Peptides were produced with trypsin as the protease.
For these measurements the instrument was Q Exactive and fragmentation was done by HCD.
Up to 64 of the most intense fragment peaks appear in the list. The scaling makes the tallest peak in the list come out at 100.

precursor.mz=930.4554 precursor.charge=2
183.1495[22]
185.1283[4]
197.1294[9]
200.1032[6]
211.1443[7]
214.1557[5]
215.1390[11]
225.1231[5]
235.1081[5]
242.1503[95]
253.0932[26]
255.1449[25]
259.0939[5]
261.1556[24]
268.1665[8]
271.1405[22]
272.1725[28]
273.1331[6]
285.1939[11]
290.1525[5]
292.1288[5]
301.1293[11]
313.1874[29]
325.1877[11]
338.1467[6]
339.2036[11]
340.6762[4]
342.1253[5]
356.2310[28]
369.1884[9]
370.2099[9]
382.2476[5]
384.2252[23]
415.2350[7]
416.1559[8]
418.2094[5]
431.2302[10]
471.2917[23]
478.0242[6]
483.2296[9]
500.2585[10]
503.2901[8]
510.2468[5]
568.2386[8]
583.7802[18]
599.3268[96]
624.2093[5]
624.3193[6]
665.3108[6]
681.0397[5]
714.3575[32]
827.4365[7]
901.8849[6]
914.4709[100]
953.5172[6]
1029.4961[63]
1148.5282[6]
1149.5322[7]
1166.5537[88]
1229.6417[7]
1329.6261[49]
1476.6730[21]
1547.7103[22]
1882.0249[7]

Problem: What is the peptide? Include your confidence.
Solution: GALAAFYHDSLDVNNPR
Conf.: 99%

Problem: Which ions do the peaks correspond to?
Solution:
- y8, 914.47
- y5, 599.33
- b3, 242.15
- y10, 1166.55
- y9, 1029.50
- y11, 1329.63
- y6, 714.36
- b4, 313.19
- a5, 356.23
- y2, 272.17
- HD internal, 253.09
- y2-NH3, 255.14
- b5, 384.23
- y13, 1547.71
- y12, 1476.67
- y10^2, 583.78
- a4, 285.19
- YH internal, 301.13
- y4, 500.26
- y3-NH3, 369.19
- y4-NH3, 483.23
- YHD internal, 416.16
- y7, 827.44
- y10-NH3, 1149.53
- y11^2, 665.31
- YH-CO internal, 273.13
- a3, 214.16
- AAF internal, 290.15
- AL internal, 185.13

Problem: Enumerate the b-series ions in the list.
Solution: b3, b4 and b5.

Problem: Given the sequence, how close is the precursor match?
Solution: Taking 930.4554 as the calculated m/z, the error equals 0.0 ppm.

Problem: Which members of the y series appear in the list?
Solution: y2, y4, y5, y6, y7, y8, y9, y10, y11, y12 and y13.

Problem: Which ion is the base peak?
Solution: m/z 914.4709 is identified as y8, representing the last 8 residues (SLDVNNPR), charge 1+.